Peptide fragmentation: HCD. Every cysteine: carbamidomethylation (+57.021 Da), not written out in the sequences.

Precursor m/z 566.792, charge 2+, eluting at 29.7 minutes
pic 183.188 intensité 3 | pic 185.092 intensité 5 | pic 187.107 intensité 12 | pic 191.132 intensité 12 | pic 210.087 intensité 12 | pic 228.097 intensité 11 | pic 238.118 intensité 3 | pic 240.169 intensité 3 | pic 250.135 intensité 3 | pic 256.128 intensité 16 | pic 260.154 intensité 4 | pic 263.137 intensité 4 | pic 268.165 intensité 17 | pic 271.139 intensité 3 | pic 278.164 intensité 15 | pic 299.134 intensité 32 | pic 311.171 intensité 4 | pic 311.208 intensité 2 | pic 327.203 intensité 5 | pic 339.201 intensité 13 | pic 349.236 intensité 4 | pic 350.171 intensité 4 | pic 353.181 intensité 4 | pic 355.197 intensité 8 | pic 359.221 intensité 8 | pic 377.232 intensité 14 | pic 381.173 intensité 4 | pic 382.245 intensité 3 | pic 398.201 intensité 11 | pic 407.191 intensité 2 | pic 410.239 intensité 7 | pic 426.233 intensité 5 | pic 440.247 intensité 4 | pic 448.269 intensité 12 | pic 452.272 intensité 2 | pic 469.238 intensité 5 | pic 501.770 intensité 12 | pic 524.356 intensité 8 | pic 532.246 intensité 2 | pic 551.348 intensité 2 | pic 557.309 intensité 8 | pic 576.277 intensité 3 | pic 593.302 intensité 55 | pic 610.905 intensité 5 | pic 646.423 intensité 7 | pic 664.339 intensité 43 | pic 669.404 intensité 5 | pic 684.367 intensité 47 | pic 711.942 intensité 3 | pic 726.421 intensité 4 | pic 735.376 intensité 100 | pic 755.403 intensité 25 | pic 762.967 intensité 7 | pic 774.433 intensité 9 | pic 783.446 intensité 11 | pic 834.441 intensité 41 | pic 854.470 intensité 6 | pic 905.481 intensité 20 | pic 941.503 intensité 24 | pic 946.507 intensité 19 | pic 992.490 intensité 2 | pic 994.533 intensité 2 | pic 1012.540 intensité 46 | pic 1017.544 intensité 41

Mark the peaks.
y7 735.38 | y5 593.30 | y6 664.34 | y8 834.44 | b3 299.13 | y9 905.48 | int. PAV 268.17 | int. PAVA 339.20 | b2-H2O 210.09 | y10²⁺ 501.77 | b2 228.10 | b4 398.20 | int. PAVAA 410.24 | b5 469.24 | int. AAPA 311.17 | y5-NH3 576.28 | a3 271.14

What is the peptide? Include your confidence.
{"(+43.01)-SPAVAAPAYSR": "99%"}

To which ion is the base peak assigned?
It is y7 at m/z 735.376: the last 7 residues (AAPAYSR), charge 1+.